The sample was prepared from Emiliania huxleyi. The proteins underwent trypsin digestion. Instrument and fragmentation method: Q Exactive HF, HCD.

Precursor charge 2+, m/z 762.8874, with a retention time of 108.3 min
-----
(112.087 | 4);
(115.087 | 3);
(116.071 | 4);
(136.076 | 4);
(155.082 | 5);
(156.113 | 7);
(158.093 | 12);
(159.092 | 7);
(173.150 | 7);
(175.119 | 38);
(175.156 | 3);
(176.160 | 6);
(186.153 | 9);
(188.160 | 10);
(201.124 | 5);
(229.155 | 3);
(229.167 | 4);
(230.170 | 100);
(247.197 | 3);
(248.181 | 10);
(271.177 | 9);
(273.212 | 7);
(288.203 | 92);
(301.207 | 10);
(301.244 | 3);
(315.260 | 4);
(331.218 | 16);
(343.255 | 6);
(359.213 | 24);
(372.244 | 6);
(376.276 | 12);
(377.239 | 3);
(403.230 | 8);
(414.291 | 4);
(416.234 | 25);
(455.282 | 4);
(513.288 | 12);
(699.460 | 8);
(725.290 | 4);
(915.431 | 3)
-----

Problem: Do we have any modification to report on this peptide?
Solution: Yes. Modification entry: a TMT 6/10/11-plex tag on the N-terminus.

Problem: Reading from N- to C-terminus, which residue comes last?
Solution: Arginine, symbol R.

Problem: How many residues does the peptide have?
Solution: Number of residues: 12.

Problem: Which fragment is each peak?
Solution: imm(R-NH3) at 112.087; int(GP) at 155.082; y1-NH3 at 158.093; imm(W) at 159.092; y1 at 175.119; intact tag at 230.170; y2-NH3 at 271.177; y2 at 288.203; a1 at 331.218; b1 at 359.213; y3 at 403.230; b2 at 416.234; b3 at 513.288; y8 at 915.431

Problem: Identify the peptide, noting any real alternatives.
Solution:
- [TMT6plex]-EGPPPGWGDDLR (high, 99%)

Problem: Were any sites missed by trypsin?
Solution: Zero missed sites.

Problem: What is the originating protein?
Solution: K Homology domain-containing protein (EMIHUDRAFT_219461, R1CUX5), residues 368 to 379.

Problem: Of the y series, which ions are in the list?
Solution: y1, y2, y3 and y8.